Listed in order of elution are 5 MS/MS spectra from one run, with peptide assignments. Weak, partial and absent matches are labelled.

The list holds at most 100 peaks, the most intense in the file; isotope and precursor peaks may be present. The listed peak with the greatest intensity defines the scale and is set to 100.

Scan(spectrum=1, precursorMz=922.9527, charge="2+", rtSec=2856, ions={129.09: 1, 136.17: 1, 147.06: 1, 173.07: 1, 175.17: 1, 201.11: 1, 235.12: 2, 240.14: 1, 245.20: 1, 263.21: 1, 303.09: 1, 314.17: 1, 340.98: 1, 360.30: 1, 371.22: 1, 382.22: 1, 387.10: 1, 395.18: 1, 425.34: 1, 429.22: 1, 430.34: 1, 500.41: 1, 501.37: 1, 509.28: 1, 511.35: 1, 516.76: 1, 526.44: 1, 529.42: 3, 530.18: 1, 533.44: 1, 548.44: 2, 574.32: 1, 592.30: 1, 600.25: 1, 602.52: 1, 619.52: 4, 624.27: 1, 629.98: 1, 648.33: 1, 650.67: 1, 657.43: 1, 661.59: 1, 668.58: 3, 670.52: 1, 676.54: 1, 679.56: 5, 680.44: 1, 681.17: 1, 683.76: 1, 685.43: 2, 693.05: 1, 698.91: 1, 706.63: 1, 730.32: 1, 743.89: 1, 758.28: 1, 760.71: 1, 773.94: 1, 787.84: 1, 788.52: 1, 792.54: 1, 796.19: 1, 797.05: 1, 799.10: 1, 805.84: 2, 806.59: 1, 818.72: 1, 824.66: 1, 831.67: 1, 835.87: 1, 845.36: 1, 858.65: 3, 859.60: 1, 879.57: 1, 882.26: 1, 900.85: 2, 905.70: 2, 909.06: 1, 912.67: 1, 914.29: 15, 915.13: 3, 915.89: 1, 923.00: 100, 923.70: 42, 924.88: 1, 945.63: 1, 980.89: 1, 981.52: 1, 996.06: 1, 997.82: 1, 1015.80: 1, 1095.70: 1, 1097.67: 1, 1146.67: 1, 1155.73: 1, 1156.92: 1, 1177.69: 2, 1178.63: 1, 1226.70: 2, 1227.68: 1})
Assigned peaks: none made
Candidate peptides: unknown

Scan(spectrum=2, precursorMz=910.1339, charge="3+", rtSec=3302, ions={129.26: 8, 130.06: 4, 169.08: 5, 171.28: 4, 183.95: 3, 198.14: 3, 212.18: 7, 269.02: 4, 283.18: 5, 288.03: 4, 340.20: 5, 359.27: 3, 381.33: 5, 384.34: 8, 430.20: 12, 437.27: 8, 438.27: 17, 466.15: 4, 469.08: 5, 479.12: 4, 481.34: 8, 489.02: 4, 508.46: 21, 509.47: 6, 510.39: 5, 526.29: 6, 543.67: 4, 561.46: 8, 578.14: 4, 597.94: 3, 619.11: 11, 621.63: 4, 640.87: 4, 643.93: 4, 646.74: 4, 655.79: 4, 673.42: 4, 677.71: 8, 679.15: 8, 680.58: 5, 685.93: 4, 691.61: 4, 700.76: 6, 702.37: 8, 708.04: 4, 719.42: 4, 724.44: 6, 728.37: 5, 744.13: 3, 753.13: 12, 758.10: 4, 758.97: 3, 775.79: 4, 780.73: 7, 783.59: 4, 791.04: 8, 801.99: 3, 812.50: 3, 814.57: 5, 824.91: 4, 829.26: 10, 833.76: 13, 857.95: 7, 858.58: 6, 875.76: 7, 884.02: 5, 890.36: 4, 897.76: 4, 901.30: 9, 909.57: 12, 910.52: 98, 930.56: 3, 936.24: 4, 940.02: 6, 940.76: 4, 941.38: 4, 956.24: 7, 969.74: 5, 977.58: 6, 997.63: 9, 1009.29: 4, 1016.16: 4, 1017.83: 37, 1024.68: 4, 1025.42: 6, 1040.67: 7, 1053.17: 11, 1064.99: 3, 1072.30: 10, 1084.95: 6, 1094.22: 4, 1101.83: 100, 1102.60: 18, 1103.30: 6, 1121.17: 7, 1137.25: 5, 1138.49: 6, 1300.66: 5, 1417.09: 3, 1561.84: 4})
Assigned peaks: none made
Candidate peptides: unknown

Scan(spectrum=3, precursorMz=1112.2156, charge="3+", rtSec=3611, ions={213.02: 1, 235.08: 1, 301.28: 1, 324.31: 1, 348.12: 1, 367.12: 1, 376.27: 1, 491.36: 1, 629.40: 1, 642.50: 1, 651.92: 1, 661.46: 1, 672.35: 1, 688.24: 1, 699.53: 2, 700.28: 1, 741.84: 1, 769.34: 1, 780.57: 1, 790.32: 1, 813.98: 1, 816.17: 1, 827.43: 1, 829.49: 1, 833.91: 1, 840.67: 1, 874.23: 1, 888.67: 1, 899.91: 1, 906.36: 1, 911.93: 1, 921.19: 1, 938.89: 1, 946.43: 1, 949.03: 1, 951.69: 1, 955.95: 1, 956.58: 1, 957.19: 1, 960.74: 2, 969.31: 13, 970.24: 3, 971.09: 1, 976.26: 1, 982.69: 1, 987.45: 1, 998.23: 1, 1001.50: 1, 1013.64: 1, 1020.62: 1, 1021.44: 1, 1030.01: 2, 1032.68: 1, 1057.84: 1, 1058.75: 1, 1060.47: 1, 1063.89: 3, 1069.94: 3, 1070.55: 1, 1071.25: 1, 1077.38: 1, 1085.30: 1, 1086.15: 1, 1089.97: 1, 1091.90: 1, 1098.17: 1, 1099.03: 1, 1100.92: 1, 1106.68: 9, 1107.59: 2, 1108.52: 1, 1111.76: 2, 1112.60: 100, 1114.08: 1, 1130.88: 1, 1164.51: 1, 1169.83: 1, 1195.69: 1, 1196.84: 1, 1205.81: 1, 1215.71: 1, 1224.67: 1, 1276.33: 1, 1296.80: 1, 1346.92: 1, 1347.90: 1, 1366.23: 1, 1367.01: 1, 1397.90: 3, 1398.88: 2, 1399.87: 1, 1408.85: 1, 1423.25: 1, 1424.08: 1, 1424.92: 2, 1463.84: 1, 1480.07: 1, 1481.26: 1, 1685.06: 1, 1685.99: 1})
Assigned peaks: none made
Candidate peptides: not identified

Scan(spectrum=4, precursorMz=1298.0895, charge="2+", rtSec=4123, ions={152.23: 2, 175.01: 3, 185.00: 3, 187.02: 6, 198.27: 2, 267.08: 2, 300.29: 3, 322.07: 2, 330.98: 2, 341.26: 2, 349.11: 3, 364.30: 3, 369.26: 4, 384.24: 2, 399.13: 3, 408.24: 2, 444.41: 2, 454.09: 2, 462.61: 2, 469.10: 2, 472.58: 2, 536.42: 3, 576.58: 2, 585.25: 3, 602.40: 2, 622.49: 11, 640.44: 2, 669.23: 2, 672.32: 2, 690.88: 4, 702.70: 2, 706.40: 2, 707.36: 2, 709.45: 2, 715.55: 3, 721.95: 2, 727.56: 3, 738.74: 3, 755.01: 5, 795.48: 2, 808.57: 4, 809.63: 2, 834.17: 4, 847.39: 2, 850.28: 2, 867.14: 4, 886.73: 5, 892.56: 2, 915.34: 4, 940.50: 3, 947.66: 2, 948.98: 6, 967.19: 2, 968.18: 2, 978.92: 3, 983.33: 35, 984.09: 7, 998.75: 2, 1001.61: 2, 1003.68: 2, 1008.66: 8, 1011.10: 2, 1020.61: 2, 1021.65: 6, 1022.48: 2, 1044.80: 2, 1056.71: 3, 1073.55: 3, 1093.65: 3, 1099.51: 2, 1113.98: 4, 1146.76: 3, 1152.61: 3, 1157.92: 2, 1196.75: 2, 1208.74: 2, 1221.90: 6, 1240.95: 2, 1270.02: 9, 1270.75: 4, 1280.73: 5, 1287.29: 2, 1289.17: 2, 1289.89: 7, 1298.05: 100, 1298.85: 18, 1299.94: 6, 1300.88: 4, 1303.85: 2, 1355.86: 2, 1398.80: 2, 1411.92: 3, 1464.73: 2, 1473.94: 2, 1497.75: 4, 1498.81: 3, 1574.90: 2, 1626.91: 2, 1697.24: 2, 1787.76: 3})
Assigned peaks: none made
Candidate peptides: unassigned

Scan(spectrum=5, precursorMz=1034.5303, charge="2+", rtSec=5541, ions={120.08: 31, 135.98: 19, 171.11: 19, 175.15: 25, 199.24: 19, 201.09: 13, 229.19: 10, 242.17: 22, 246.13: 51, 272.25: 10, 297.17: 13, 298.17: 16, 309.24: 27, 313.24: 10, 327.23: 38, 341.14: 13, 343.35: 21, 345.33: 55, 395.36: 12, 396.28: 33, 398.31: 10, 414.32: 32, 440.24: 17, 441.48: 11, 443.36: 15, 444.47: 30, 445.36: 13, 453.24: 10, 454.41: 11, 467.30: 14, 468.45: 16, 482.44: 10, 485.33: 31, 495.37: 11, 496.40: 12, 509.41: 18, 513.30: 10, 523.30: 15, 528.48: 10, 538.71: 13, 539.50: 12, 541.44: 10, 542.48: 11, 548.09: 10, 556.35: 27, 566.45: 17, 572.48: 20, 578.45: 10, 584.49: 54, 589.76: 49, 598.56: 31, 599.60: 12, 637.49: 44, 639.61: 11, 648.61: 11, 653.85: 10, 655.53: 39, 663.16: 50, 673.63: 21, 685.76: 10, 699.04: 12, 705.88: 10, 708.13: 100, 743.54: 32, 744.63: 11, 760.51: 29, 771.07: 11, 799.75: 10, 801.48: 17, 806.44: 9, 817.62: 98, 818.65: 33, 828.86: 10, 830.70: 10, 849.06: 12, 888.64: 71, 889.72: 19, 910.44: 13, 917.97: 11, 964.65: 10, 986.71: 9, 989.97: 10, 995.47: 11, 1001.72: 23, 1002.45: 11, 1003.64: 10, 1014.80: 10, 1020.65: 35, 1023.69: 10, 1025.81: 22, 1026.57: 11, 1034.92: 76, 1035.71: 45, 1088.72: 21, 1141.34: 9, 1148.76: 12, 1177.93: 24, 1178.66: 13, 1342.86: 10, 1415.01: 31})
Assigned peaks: none made
Candidate peptides: unassigned

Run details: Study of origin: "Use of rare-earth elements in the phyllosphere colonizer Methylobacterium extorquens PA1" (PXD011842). Material from Methylorubrum extorquens PA1 was analysed. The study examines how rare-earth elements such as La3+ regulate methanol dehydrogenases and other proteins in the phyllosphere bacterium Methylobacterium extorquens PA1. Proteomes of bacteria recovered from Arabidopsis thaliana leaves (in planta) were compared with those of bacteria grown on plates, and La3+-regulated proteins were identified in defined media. The sample: strain: PA1; material: bacterial cells. The digesting enzyme was trypsin. Spectra were recorded on Orbitrap Fusion using HCD fragmentation. Expect fragment mass errors of up to 0.5 m/z.